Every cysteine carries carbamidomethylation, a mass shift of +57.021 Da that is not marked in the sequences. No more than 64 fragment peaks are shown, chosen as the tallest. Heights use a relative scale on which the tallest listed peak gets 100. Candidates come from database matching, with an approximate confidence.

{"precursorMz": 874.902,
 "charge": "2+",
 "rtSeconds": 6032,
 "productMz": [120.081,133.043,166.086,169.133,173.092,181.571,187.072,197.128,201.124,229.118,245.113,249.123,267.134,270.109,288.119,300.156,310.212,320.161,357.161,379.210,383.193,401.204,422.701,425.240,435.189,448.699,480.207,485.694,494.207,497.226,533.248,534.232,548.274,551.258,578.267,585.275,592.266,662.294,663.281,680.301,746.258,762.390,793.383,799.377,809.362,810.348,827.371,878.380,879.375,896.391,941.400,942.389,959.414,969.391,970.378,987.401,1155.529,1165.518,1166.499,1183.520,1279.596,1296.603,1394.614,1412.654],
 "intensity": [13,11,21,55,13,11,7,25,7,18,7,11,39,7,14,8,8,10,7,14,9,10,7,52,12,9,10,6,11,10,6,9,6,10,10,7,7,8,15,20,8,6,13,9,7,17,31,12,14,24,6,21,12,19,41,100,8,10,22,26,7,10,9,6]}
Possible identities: {"QLHGDEFCPVLDATF": "secure, 99%"}
Formula: C78H113N19O25S
Bonds covered: 9 of 14
Protein: Acyl-coenzyme A thioesterase 9, mitochondrial (ACOT9, Q9Y305)
Location: 187-201
Order not shown by the fragments: Q1-H3, G4-D5, P9-V10, D12-A13
Peak identities: b8 = 987.401 | int PV-CO = 169.133 | int PVLD = 425.240 | b8-NH3 = 970.378 | y2 = 267.134 | b7 = 827.371 | b10 = 1183.520 | int PV = 197.128 | b10-NH3 = 1166.499 | y1 = 166.086 | b6 = 680.301 | b8-H2O = 969.391 | int LD = 229.118 | b7-NH3 = 810.348 | b6-NH3 = 663.281 | int DAT = 288.119 | b3 = 379.210 | int AT = 173.092 | imm. F = 120.081 | y4-H2O = 435.189 | imm. C(cam) = 133.043 | y2-H2O = 249.123 | b8++ = 494.207 | b10-H2O = 1165.518 | int LDAT = 401.204 | y3-H2O = 320.161 | b11 = 1296.603 | b5 = 551.258 | b12-NH3 = 1394.614 | a7 = 799.377 | b5-NH3 = 534.232 | int LDA = 300.156 | int PVL = 310.212 | b6-H2O = 662.294 | a10 = 1155.529 | int LD-CO = 201.124 | b7-H2O = 809.362 | int CPV = 357.161 | b10++ = 592.266 | int DA = 187.072 | int DAT-H2O = 270.109 | y5-H2O = 548.274 | b5-H2O = 533.248 | b8-NH3++ = 485.694

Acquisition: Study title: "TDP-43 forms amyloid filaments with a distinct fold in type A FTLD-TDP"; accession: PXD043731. Sample organism: Homo sapiens. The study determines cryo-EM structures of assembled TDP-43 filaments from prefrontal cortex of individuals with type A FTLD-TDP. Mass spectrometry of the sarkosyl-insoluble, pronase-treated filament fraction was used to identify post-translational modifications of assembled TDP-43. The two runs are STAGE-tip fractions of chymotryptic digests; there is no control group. Peptides were produced with chymotrypsin as the protease. Instrument: Orbitrap Eclipse, HCD.